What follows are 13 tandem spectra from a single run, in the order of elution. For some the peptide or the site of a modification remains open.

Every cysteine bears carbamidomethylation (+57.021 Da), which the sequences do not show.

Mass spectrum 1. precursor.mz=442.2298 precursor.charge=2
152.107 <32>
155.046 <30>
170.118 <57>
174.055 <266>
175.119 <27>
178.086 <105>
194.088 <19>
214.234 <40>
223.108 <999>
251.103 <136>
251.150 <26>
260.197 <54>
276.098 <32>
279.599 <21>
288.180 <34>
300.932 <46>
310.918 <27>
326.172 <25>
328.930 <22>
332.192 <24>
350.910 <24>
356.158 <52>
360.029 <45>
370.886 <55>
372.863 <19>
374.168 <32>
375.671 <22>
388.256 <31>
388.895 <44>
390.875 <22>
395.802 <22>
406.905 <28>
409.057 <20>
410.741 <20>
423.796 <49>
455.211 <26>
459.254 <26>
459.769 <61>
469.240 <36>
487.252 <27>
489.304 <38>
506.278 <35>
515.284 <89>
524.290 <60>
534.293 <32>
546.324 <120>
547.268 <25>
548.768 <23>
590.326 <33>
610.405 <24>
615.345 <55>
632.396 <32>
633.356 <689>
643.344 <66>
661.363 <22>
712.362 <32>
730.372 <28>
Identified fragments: 260.197 y2 +LK, 388.256 y4 +GA, 489.304 y5 +T, 546.324 y6 +G, 633.356 y7 +S, 251.103 b2 +SY, 615.345 y7-H2O, 223.108 a2
Best candidate: SYSGTGALK
Assignment confidence: 0.99

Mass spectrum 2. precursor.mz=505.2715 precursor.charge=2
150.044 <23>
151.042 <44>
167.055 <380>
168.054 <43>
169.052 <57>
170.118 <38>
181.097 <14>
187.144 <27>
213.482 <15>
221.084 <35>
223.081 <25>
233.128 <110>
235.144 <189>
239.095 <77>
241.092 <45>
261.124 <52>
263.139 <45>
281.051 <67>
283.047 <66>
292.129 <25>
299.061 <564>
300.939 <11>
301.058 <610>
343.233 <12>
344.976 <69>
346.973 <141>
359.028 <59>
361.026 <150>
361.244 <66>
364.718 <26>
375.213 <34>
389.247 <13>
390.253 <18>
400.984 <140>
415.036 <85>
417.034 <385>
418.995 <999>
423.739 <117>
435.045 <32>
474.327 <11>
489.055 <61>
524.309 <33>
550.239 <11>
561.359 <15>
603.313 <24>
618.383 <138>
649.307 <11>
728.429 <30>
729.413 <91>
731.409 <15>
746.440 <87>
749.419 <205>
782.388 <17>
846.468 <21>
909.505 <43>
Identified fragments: 361.244 y2 +K[+86.0368]K, 524.309 y3 +Y, 749.419 y5 +PQ, 375.213 y5++, 846.468 y6 +P, 423.739 y6++, 261.124 b2 +YP, 343.233 y2-H2O, 233.128 a2
Best candidate: YPPQYK[+86.0368]K
Assignment confidence: 0.35
Alternatives: other, probability 0.65

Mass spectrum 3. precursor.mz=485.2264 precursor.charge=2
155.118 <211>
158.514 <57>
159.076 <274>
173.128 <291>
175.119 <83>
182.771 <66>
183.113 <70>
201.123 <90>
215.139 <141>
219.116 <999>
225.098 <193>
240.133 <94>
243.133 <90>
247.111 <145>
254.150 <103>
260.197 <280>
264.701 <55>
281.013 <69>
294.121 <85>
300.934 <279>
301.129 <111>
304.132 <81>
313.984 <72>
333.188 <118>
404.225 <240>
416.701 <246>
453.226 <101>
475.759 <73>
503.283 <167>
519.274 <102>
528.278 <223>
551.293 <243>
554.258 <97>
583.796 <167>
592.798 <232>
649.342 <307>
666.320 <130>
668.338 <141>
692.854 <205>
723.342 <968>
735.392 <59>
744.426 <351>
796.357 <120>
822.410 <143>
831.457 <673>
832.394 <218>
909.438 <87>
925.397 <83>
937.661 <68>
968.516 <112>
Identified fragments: 175.119 y1 +R, 333.188 y3 +SA, 404.225 y4 +A, 551.293 y5 +F, 666.320 y6 +D, 723.342 y7 +G, 822.410 y8 +V, 247.111 b2 +M[+15.9949]V, 304.132 b3 +G, 183.113 b2-CH4SO, 240.133 b3-CH4SO, 219.116 a2, 453.226 precursor-CH4SO++
Best candidate: M[+15.9949]VGDFASAR
Assignment confidence: 0.99
Cleavage: one end was not made by the enzyme

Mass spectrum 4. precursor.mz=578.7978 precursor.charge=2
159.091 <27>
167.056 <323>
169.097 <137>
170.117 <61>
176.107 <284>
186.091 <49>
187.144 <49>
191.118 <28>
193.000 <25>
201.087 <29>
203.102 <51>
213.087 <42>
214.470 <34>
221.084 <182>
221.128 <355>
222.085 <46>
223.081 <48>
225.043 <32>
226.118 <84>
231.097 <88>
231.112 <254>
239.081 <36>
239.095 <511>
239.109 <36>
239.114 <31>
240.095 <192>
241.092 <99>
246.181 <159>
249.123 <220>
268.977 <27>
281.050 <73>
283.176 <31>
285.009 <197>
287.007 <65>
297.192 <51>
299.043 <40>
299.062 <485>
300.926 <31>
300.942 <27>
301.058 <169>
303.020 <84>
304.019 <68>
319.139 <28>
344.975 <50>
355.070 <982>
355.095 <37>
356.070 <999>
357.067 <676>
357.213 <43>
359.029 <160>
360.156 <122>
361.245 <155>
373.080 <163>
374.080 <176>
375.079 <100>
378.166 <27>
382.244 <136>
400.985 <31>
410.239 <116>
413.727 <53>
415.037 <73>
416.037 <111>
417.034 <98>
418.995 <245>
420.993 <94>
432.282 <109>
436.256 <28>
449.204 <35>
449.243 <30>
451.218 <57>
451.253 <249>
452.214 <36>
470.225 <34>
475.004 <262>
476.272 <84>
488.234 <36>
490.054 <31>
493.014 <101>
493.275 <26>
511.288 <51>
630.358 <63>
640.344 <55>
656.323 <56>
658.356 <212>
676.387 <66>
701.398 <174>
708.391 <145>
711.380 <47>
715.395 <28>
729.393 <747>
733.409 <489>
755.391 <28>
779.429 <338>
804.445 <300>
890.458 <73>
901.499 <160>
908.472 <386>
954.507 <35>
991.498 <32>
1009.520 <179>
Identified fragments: 361.245 y2 +K[+86.0368]K, 432.282 y3 +A, 708.391 y5 +EF, 779.429 y6 +A, 908.472 y7 +E, 1009.520 y8 +T, 249.123 b2 +FT, 378.166 b3 +E, 449.204 b4 +A, 890.458 y7-H2O, 231.112 b2-H2O, 360.156 b3-H2O, 221.128 a2
Best candidate: FTEAEFAK[+86.0368]K
Assignment confidence: 0.90

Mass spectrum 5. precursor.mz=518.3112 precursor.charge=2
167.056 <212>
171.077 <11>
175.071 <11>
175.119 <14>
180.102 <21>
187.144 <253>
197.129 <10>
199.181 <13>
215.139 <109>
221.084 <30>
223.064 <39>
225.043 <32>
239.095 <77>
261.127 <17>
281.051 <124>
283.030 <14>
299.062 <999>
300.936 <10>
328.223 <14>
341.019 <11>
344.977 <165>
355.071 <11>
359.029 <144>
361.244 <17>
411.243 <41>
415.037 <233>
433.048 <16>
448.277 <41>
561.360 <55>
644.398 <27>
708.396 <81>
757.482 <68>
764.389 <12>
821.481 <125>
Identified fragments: 361.244 y2 +K[+86.0368]K, 448.277 y3 +S, 561.360 y4 +L, 708.396 y5 +M[+15.9949], 821.481 y6 +L, 411.243 y6++, 215.139 b2 +TL, 328.223 b3 +L, 644.398 y5-CH4SO, 757.482 y6-CH4SO, 197.129 b2-H2O, 187.144 a2
Best candidate: TLLM[+15.9949]LSK[+86.0368]K
Assignment confidence: 0.85
Alternatives: other, probability 0.15

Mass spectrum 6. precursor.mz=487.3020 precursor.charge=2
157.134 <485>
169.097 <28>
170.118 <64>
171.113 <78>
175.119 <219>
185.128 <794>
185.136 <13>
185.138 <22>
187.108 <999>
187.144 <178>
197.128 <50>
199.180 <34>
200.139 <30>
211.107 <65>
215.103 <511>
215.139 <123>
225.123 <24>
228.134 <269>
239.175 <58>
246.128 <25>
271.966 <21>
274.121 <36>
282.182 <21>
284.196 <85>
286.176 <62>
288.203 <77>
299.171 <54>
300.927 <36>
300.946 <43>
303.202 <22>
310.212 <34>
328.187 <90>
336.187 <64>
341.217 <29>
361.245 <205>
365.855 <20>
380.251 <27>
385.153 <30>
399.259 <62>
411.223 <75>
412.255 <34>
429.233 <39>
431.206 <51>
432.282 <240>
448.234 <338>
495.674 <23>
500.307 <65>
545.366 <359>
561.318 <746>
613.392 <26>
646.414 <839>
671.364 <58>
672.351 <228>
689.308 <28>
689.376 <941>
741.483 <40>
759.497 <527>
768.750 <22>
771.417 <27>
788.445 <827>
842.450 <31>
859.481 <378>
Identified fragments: 361.245 y2 +K[+86.0368]K, 432.282 y3 +A, 545.366 y4 +L, 646.414 y5 +T, 759.497 y6 +I, 380.251 y6++, 215.103 b2 +DV, 328.187 b3 +I, 429.233 b4 +T, 741.483 y6-H2O, 411.223 b4-H2O, 187.108 a2, 286.176 int(TLA), 399.259 int(LAK[+86.0368]), 500.307 int(TLAK[+86.0368])
Best candidate: DVITLAK[+86.0368]K
Assignment confidence: 0.85
Alternatives: other, probability 0.15

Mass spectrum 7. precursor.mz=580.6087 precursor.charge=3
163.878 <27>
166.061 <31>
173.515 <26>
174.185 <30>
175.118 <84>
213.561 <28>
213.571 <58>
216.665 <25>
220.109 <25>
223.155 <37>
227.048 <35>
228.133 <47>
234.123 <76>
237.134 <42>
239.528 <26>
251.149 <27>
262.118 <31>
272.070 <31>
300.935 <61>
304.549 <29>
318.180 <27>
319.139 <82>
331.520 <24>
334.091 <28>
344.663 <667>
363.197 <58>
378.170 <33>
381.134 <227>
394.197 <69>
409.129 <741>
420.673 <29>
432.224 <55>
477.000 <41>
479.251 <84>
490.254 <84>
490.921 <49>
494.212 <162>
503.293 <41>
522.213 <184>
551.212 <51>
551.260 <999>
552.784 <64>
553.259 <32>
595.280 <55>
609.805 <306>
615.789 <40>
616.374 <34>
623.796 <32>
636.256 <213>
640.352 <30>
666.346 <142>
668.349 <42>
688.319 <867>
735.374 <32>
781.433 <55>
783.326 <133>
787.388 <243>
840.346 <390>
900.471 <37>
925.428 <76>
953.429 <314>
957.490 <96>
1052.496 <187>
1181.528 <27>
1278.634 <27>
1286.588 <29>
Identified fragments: 175.118 y1 +R, 363.197 y3 +ST, 551.260 y5 +GM, 688.319 y6 +H, 344.663 y6++, 787.388 y7 +V, 394.197 y7++, 900.471 y8 +L, 957.490 y9 +G, 479.251 y9++, 552.784 y10++ +F, 609.805 y11++ +N, 666.346 y12++ +I, 490.254 y13+++ +H, 272.070 b2 +CQ[-17.0265], 409.129 b3 +H, 522.213 b4 +I, 636.256 b5 +N, 783.326 b6 +F, 840.346 b7 +G, 420.673 b7++, 953.429 b8 +L, 1052.496 b9 +V, 595.280 b10++ +H, 623.796 b11++ +G, 381.134 a3, 925.428 a8, 223.155 int(HI-CO), 228.133 int(IN), 234.123 int(NF-CO), 237.134 int(VH), 251.149 int(HI), 262.118 int(NF), 318.180 int(FGL), 319.139 int(NFG), 432.224 int(INFG)
Best candidate: CQ[-17.0265]HINFGLVHGMSTR
Assignment confidence: 0.75
Alternatives: other, probability 0.25

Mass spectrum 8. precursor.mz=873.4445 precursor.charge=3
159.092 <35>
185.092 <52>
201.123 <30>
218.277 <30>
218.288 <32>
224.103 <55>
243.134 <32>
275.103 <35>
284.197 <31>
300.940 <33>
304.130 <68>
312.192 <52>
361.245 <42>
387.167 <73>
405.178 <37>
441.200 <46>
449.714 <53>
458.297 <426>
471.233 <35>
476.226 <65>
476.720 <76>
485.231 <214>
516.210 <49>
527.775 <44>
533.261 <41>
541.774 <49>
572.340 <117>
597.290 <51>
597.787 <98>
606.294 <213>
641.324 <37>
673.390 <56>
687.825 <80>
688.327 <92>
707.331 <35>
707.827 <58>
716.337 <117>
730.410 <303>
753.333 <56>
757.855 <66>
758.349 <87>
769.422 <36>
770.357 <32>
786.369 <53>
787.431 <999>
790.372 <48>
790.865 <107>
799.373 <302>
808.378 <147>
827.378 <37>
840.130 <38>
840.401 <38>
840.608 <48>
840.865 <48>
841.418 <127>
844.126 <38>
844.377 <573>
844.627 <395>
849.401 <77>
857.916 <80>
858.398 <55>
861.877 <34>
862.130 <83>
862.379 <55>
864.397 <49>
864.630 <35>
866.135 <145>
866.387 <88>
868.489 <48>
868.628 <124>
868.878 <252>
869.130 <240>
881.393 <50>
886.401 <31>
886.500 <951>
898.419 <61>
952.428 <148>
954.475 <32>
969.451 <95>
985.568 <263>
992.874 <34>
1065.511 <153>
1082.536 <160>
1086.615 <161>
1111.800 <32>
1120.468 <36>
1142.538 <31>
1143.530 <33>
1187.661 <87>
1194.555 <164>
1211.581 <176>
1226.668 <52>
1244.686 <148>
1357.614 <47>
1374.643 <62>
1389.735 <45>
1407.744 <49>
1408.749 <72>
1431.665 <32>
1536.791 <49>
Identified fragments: 361.245 y2 +K[+86.0368]K, 458.297 y3 +P, 572.340 y4 +N, 673.390 y5 +T, 730.410 y6 +G, 787.431 y7 +G, 886.500 y8 +V, 985.568 y9 +V, 1086.615 y10 +T, 1187.661 y11 +T, 1244.686 y12 +G, 1407.744 y13 +Y, 1536.791 y14 +E, 770.357 b7, 898.419 b8 +Q, 449.714 b8++, 969.451 b9 +A, 485.231 b9++, 1082.536 b10 +I, 541.774 b10++, 1211.581 b11 +E, 606.294 b11++, 1374.643 b12 +Y, 687.825 b12++, 1431.665 b13 +G, 716.337 b13++, 769.422 y7-H2O, 868.489 y8-H2O, 1226.668 y12-H2O, 1389.735 y13-H2O, 753.333 b7-NH3, 881.393 b8-NH3, 441.200 b8-NH3++, 952.428 b9-NH3, 476.226 b9-H2O++, 476.720 b9-NH3++, 1065.511 b10-NH3, 533.261 b10-NH3++, 1194.555 b11-NH3, 597.290 b11-H2O++, 597.787 b11-NH3++, 1357.614 b12-NH3, 707.331 b13-H2O++, 707.827 b13-NH3++, 757.855 b14-H2O++, 758.349 b14-NH3++, 808.378 b15-H2O++, 857.916 b16-H2O++, 858.398 b16-NH3++, 201.123 int(TV), 243.134 int(IE), 284.197 int(PK[+86.0368]-CO), 312.192 int(PK[+86.0368]), 688.327 b12++ iso1, 1408.749 y13 iso1
Best candidate: QGTFHAQQAIEYGTTVVGGTNPK[+86.0368]K
Assignment confidence: 0.90

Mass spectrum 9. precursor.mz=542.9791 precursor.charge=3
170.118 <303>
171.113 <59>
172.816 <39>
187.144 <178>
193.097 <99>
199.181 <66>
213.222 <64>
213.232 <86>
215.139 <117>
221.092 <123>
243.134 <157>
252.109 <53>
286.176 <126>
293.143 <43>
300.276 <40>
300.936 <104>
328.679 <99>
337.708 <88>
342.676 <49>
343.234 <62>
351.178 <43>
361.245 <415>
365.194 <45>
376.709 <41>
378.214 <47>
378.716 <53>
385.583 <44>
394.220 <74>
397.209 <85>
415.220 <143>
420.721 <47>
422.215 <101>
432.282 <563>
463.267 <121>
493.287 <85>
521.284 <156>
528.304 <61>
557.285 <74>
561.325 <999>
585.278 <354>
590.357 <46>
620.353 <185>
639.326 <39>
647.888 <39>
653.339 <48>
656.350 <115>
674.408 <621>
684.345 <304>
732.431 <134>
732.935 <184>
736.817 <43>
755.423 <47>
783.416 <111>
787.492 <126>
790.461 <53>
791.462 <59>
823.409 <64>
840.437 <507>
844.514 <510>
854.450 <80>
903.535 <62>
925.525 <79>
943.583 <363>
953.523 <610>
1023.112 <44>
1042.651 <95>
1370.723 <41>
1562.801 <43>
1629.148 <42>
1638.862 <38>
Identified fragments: 361.245 y2 +K[+86.0368]K, 432.282 y3 +A, 561.325 y4 +E, 674.408 y5 +I, 337.708 y5++, 787.492 y6 +L, 844.514 y7 +G, 943.583 y8 +V, 1042.651 y9 +V, 590.357 y10++ +H, 732.431 y13++ +GLN, 221.092 b2 +YG, 585.278 b5 +LNH, 293.143 b5++, 684.345 b6 +V, 342.676 b6++, 783.416 b7 +V, 840.437 b8 +G, 420.721 b8++, 953.523 b9 +L, 343.234 y2-H2O, 823.409 b8-NH3, 193.097 a2, 557.285 a5, 656.350 a6, 755.423 a7, 925.525 a9, 171.113 int(GL), 215.139 int(IE-CO), 243.134 int(IE), 252.109 int(NH), 286.176 int(AK[+86.0368]), 351.178 int(NHV), 365.194 int(LNH), 397.209 int(EAK[+86.0368]-H2O), 415.220 int(EAK[+86.0368]), 422.215 int(GLNH), 528.304 int(IEAK[+86.0368]), 732.935 y13++ iso1
Best candidate: YGLNHVVGLIEAK[+86.0368]K
Assignment confidence: 0.90

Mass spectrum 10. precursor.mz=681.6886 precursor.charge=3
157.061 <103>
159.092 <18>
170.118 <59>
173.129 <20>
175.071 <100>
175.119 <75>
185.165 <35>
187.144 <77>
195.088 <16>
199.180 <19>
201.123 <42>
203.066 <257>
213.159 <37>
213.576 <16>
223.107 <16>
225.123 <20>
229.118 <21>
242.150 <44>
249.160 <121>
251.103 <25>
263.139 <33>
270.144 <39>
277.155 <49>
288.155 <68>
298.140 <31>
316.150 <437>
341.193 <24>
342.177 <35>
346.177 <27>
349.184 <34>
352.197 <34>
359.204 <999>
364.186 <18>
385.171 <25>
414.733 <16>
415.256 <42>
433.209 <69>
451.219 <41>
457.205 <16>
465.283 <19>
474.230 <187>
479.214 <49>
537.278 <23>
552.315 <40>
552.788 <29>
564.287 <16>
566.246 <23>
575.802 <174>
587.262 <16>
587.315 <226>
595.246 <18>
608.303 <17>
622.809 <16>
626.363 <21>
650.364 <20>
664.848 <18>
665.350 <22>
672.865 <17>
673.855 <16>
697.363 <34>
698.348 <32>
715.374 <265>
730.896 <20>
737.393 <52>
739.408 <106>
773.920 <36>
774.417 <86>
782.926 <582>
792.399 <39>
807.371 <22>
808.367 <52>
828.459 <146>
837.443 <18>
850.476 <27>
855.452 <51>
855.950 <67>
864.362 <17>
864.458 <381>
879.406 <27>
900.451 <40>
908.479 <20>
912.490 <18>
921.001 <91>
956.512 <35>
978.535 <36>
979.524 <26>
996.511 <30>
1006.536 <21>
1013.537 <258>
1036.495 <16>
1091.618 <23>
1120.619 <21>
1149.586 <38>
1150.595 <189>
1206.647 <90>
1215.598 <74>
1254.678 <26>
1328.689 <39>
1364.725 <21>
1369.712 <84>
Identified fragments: 175.119 y1 +R, 359.204 y3 +PS, 474.230 y4 +D, 587.315 y5 +I, 715.374 y6 +Q, 828.459 y7 +L, 414.733 y7++, 956.512 y8 +Q, 1013.537 y9 +G, 1150.595 y10 +H, 575.802 y10++, 1364.725 y11 +K[+86.0368], 739.408 y12++ +L, 782.926 y13++ +S, 864.458 y14++ +Y, 921.001 y15++ +L, 203.066 b2 +SD, 316.150 b3 +L, 479.214 b4 +Y, 566.246 b5 +S, 1215.598 b10, 608.303 b10++, 1328.689 b11 +L, 664.848 b11++, 341.193 y3-H2O, 342.177 y3-NH3, 457.205 y4-NH3, 697.363 y6-H2O, 698.348 y6-NH3, 349.184 y6-H2O++, 996.511 y9-NH3, 730.896 y12-NH3++, 773.920 y13-H2O++, 774.417 y13-NH3++, 855.452 y14-H2O++, 855.950 y14-NH3++, 912.490 y15-NH3++, 298.140 b3-H2O, 175.071 a2, 288.155 a3, 451.219 a4, 173.129 int(SL-CO), 195.088 int(HG), 201.123 int(SL), 223.107 int(YS-CO), 229.118 int(DL), 242.150 int(QL), 249.160 int(LY-CO), 251.103 int(YS), 277.155 int(LY), 346.177 int(LYS-H2O), 352.197 int(K[+86.0368]H), 364.186 int(LYS), 415.256 int(SLK[+86.0368]), 465.283 int(LK[+86.0368]H), 537.278 int(K[+86.0368]HGQ), 552.315 int(SLK[+86.0368]H), 665.350 b11++ iso1
Best candidate: SDLYSLK[+86.0368]HGQLQIDPSR
Assignment confidence: 0.90

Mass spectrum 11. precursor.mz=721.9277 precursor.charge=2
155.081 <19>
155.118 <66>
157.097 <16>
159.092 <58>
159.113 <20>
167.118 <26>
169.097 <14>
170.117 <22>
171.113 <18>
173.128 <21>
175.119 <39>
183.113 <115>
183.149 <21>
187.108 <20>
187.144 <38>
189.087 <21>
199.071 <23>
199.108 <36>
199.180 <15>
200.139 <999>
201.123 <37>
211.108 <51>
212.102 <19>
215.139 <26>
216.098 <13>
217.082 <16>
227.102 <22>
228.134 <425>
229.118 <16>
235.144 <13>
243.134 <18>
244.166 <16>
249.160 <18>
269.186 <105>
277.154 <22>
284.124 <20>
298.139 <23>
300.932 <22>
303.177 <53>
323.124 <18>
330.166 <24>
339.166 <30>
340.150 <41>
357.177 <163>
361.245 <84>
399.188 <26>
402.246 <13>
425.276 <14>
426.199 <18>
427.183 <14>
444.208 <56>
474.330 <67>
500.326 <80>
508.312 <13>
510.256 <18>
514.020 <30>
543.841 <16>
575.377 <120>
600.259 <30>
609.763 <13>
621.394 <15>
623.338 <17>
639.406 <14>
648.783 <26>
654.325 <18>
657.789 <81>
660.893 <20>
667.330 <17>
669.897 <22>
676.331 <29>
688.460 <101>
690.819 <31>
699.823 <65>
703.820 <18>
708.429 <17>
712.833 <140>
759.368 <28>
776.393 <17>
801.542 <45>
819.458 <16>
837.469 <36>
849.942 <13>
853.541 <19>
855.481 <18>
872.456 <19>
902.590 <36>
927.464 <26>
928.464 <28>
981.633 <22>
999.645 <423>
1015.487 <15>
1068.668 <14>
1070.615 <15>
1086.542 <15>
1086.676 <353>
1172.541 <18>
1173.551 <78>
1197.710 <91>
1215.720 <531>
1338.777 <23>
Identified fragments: 361.245 y2 +K[+86.0368]K, 474.330 y3 +L, 575.377 y4 +T, 688.460 y5 +L, 801.542 y6 +L, 902.590 y7 +T, 999.645 y8 +P, 500.326 y8++, 1086.676 y9 +S, 543.841 y9++, 1215.720 y10 +E, 228.134 b2 +NI, 357.177 b3 +E, 444.208 b4 +S, 981.633 y8-H2O, 1068.668 y9-H2O, 1197.710 y10-H2O, 211.108 b2-NH3, 339.166 b3-H2O, 340.150 b3-NH3, 426.199 b4-H2O, 427.183 b4-NH3, 200.139 a2, 171.113 int(PT-CO), 187.144 int(TL-CO), 189.087 int(ES-CO), 199.071 int(ES-H2O), 199.108 int(PT), 215.139 int(TL), 217.082 int(ES), 243.134 int(IE), 330.166 int(IES), 425.276 int(PTLL), 639.406 int(PTLLTL)
Best candidate: NIESPTLLTLK[+86.0368]K
Assignment confidence: 0.50
Alternatives: NIESPTLLTLKK[+86.0368], probability 0.40
The site of the modification is ambiguous.

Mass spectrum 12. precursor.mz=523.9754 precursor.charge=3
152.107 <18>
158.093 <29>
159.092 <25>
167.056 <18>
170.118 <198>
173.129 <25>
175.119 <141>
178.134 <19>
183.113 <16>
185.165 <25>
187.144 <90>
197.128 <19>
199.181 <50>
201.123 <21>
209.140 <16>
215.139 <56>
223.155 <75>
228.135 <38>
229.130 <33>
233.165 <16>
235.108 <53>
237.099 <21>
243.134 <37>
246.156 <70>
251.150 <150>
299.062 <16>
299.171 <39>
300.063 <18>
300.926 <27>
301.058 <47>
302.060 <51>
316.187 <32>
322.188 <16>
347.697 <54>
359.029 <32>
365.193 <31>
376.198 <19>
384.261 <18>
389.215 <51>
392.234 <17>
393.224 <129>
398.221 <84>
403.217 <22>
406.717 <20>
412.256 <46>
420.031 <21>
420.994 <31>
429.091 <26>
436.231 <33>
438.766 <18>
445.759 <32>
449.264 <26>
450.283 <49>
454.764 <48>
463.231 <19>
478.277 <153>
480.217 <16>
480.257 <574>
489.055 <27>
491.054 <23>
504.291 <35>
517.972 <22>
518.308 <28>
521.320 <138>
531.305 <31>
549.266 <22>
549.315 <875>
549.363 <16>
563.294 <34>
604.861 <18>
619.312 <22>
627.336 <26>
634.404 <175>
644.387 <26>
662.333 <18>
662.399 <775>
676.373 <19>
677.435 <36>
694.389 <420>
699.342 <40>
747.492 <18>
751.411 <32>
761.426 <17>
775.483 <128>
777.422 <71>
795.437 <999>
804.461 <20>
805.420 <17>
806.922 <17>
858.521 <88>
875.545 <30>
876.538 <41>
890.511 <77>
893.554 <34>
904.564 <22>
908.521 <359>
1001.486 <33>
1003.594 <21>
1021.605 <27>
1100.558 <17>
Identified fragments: 175.119 y1 +R, 246.156 y2 +A, 393.224 y3 +F, 480.257 y4 +S, 694.389 y5 +K[+86.0368], 347.697 y5++, 795.437 y6 +T, 398.221 y6++, 908.521 y7 +I, 454.764 y7++, 1021.605 y8 +I, 251.150 b2 +HL, 365.193 b4 +GG, 478.277 b5 +L, 549.315 b6 +A, 662.399 b7 +I, 775.483 b8 +I, 876.538 b9 +T, 438.766 b9++, 158.093 y1-NH3, 229.130 y2-NH3, 376.198 y3-NH3, 463.231 y4-NH3, 676.373 y5-H2O, 777.422 y6-H2O, 389.215 y6-H2O++, 890.511 y7-H2O, 445.759 y7-H2O++, 1003.594 y8-H2O, 531.305 b6-H2O, 644.387 b7-H2O, 858.521 b9-H2O, 223.155 a2, 450.283 a5, 521.320 a6, 634.404 a7, 747.492 a8, 517.972 precursor-H2O+++, 187.144 int(IT-CO), 197.128 int(IT-H2O), 215.139 int(IT), 228.135 int(LGG), 235.108 int(SF), 299.171 int(GGLA), 316.187 int(TK[+86.0368]), 403.217 int(TK[+86.0368]S), 518.308 precursor-H2O+++ iso1
Best candidate: HLGGLAIITK[+86.0368]SFAR
Assignment confidence: 0.90

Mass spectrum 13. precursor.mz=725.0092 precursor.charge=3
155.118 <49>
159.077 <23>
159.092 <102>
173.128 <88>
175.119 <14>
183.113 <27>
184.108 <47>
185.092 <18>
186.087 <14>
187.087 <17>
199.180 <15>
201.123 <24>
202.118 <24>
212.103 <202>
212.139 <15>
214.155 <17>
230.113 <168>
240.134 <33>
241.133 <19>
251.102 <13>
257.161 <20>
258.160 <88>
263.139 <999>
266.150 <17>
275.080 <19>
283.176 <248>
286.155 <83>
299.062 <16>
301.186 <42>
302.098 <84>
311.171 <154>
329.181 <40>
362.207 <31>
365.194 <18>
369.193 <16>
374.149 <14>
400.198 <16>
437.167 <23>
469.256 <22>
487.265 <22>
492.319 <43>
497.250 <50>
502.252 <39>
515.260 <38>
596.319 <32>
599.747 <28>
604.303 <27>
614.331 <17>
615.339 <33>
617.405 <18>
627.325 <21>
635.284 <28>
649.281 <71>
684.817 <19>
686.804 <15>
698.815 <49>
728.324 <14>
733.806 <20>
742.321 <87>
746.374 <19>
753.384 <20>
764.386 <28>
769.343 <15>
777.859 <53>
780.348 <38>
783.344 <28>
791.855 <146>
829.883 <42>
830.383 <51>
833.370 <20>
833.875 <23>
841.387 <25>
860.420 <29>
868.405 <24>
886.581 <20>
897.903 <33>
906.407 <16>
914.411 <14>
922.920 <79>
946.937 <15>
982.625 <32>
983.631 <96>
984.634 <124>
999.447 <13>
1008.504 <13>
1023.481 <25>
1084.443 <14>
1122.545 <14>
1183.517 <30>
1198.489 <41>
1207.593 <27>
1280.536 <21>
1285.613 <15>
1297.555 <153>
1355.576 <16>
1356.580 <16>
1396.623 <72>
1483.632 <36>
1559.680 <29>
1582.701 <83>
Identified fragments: 263.139 y2 +PF, 362.207 y3 +V, 627.325 y5 +HQ, 764.386 y6 +H, 1008.504 y8 +ML, 1122.545 y9 +N, 1285.613 y10 +Y, 1559.680 y12 +NC, 780.348 y12++, 829.883 y13++ +V, 922.920 y14++ +W, 230.113 b3 +AGT, 329.181 b4 +V, 515.260 b5 +W, 614.331 b6 +V, 906.407 b15++, 914.411 y14-NH3++, 212.103 b3-H2O, 311.171 b4-H2O, 497.250 b5-H2O, 596.319 b6-H2O, 833.370 b14-H2O++, 946.937 b16-H2O++, 202.118 a3, 301.186 a4, 487.265 a5, 159.077 int(GT), 173.128 int(TV-CO), 183.113 int(TV-H2O), 201.123 int(TV), 258.160 int(VW-CO), 275.080 int(NC), 286.155 int(VW), 365.194 int(HQV), 374.149 int(VNC), 400.198 int(WVN), 502.252 int(HHQV), 159.092 immonium W, 830.383 y13++ iso1, 833.875 b14-H2O++ iso1
Best candidate: AGTVWVNCYNMLHHQVPF
Assignment confidence: 0.99
Cleavage: one end was not made by the enzyme

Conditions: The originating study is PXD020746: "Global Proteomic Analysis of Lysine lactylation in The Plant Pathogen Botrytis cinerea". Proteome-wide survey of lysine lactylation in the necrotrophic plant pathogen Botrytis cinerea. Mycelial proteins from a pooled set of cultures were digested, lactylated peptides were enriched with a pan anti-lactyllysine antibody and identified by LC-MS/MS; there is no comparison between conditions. The sample: organism: Botrytis cinerea; strain: B05.10; material: mycelium; genotype: wild type; medium: YEPD; extract: anti-lactyllysine enriched tryptic peptides. Digested with trypsin. Mass spectrometer Q Exactive HF, fragmentation HCD.